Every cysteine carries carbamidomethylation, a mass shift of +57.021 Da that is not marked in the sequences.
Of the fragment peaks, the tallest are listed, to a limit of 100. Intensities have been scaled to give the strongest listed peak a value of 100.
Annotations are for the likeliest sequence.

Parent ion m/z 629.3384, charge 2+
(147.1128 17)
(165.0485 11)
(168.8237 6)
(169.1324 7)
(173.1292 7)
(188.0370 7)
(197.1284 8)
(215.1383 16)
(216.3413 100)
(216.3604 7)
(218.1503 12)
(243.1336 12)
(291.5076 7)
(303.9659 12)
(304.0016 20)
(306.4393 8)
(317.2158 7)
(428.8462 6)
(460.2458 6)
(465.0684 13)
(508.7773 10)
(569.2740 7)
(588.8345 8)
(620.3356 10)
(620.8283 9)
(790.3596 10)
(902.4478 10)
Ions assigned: y1 = 147.1128; y2 = 218.1503; y3 = 317.2158; y8 = 902.4478; b2 = 243.1336; a2 = 215.1383; parent-H2O 2+ = 620.3356; parent-NH3 2+ = 620.8283
Putative peptide: ELLGHM[Oxidation]MIVAK
Confidence: low
Other contenders: ELLGHMM[Oxidation]IVAK, low
Localization is not certain.
Protein: Histidine triad nucleotide-binding protein 1 (hint1, Q642J0); Protein positions: 72-82

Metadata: The sample derives from Danio rerio. Experimental condition: material: photoreceptor outer segments (retina); genotype: bbs1 knockout; time: adult, 5 months; extract: sucrose gradient enriched outer segments. Proteins were digested with trypsin. The instrument in this experiment was Q Exactive HF; ions were fragmented by HCD.